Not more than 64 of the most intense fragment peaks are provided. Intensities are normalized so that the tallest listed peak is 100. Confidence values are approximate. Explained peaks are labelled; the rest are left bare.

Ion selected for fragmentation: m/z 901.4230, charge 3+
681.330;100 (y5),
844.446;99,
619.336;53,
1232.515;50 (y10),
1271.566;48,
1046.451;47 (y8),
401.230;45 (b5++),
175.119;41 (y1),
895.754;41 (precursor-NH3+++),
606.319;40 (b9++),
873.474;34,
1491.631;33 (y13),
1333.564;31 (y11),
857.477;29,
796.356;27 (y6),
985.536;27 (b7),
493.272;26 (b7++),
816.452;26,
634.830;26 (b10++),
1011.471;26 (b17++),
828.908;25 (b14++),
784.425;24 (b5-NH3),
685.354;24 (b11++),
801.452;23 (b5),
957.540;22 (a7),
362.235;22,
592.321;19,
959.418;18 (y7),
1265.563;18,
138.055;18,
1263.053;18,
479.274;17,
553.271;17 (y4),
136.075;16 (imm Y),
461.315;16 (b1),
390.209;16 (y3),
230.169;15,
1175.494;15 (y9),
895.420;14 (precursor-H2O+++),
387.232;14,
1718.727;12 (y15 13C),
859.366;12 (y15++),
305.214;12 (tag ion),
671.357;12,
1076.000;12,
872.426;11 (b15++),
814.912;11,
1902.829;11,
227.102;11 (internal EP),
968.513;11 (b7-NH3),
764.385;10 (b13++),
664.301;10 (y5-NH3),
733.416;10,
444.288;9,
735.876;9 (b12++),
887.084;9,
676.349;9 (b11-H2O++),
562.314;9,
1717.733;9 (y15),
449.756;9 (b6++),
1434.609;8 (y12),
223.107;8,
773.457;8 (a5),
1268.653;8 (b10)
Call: (tmtpro)-RPGGEPSPEGTTGQ(deam)SYN(deam)QYSQR (prob. 99%)
Calculated mass: 2701.2541 Da
Explained intensity: 64%
Bonds covered: 16 of 21
Organism: Homo sapiens
Observed mass: 2701.247 Da
Residues the ladder does not order: P2-E5, P8-E9, S20-Q21

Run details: The origin of the sample is Homo sapiens. Peptides were produced with trypsin as the protease. Precursors were fragmented using HCD; instrument: Orbitrap Exploris 480.